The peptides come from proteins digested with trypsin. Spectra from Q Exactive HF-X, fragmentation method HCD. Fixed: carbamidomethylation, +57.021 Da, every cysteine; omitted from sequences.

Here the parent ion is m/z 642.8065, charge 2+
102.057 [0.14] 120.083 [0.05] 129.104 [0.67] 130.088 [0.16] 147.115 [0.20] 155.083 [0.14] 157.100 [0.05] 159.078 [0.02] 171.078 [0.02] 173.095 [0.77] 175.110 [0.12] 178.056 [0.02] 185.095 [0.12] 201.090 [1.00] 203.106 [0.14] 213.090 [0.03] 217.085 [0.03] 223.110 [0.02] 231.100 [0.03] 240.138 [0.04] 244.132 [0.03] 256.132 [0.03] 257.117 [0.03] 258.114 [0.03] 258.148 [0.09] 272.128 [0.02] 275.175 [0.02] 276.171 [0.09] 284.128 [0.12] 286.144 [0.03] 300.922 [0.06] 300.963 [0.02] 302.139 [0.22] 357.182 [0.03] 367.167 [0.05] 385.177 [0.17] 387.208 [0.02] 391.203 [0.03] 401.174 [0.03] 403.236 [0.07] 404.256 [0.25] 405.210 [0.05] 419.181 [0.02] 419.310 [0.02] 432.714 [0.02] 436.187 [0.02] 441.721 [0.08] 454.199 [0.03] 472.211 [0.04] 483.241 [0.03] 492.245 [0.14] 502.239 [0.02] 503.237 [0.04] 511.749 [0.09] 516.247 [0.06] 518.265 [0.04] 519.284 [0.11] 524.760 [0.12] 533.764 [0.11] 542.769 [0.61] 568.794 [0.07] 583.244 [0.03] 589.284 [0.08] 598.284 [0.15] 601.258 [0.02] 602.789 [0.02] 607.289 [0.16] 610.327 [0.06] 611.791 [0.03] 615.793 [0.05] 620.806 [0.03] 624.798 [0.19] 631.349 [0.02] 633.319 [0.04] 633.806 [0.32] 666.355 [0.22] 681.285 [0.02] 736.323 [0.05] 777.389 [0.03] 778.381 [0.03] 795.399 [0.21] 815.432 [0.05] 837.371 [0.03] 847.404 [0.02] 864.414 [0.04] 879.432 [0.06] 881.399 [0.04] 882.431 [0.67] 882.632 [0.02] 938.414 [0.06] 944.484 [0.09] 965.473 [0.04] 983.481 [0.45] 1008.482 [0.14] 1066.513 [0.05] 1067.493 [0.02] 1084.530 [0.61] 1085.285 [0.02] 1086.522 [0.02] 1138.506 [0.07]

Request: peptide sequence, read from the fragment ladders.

For the precursor at m/z 642.8065 in charge state 2+, the neutral mass is 1283.598 Da.

y series, read from the C-terminus, beginning at water plus a proton (19.018):
y1 147.115: +128.097 = K
y3 404.256: +257.141 = perhaps E + K, or R + T (order unknown)
y4 519.284: +115.028 = D
y5 666.355: +147.071 = F
y6 795.399: +129.044 = E
y7 882.431: +87.032 = S
y8 983.481: +101.050 = T
y9 1084.530: +101.049 = T
Intact peptide (MH+) less the final y ion: 200.08 = perhaps A + E (order unknown)

From the N-terminus, the b series, with one proton (1.007) as its origin:
b2 201.090: +200.083 = perhaps A + E (order unknown)
b3 302.139: +101.049 = T
b ion 1138.506: +836.367 = a gap, left open
Going from the last b ion to the whole peptide (MH+ minus water): 128.09 = K

Together the steps give <200.083>TTSEFD<257.141>K, with each open stretch written as its mass.

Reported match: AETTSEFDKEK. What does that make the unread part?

200.083 = AE (calculated 200.080)
257.141 = KE (calculated 257.138)
Its calculated mass is 1283.588 Da, and the precursor gives 1283.598.

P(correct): 0.99
Peak labels: y1 at 147.115; y3 at 404.256; y4 at 519.284; y5 at 666.355; y6 at 795.399; y7 at 882.431; y7²⁺ at 441.721; y8 at 983.481; y8²⁺ at 492.245; y9 at 1084.530; y9²⁺ at 542.769; y10²⁺ at 607.289; b2 at 201.090; b3 at 302.139; b10 at 1138.506; y1-H2O at 129.104; y1-NH3 at 130.088; y2-H2O at 258.148; y6-H2O at 777.389; y7-H2O at 864.414; y7-H2O²⁺ at 432.714; y8-H2O at 965.473; y8-H2O²⁺ at 483.241; y9-H2O at 1066.513; y9-H2O²⁺ at 533.764; y10-H2O²⁺ at 598.284; b3-H2O at 284.128; b4-H2O at 385.177; b5-H2O at 472.211; b6-H2O at 601.258; a2 at 173.095; prec-H2O²⁺ at 633.806; internal TT-CO at 175.110; internal TT-H2O at 185.095; internal TT at 203.106; internal ET-H2O at 213.090; internal SE at 217.085; internal ET at 231.100; internal DK at 244.132; internal FDK at 391.203; internal ETTS at 419.181; immonium E at 102.057; immonium F at 120.083